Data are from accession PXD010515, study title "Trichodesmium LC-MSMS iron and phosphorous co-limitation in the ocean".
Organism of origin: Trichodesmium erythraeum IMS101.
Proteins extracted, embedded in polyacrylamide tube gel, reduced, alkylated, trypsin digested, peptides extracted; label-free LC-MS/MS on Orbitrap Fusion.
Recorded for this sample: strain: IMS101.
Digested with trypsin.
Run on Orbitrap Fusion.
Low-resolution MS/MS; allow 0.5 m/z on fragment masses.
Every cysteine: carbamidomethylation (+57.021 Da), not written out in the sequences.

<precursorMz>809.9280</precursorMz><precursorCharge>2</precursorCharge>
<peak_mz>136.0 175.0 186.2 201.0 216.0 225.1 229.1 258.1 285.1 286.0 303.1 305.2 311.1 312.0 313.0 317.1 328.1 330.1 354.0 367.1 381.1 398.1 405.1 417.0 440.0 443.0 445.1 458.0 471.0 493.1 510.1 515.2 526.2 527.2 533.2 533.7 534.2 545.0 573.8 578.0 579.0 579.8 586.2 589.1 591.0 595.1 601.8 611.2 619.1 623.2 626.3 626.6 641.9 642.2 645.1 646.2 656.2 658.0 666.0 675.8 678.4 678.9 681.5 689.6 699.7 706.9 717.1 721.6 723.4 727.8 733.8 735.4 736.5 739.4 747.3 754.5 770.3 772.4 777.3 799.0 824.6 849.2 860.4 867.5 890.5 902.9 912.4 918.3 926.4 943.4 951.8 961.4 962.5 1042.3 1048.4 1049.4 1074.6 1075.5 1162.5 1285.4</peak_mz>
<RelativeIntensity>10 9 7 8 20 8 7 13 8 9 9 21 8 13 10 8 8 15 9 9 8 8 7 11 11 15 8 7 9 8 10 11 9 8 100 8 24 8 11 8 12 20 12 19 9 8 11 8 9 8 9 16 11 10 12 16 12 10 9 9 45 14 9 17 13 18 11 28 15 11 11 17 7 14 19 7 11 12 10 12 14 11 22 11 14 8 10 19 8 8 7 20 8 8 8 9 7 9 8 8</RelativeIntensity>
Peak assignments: 305.2 = y3 +TGK; 533.2 = y5 +PM; 646.2 = y6 +L; 747.3 = y7 +T; 860.4 = y8 +I; 961.4 = y9 +T; 1074.6 = y10 +L; 601.8 = y11++ +Q; 216.0 = b2 +NT; 330.1 = b3 +N; 417.0 = b4 +S; 545.0 = b5 +Q; 186.2 = y2-H2O; 943.4 = y9-H2O; 312.0 = b3-H2O; 962.5 = y9 isotope
Proposed sequence: NTNSQLTITLPMTGK
Conf.: 99%
Modified residues: none; Molecular formula: C68H119N19O24S; Calculated mass: 1617.8396 Da; From protein: Peptidase-like (Tery_3711, Q10YA4); Order taken from the database: N1-T2, P11-M12, T13-K15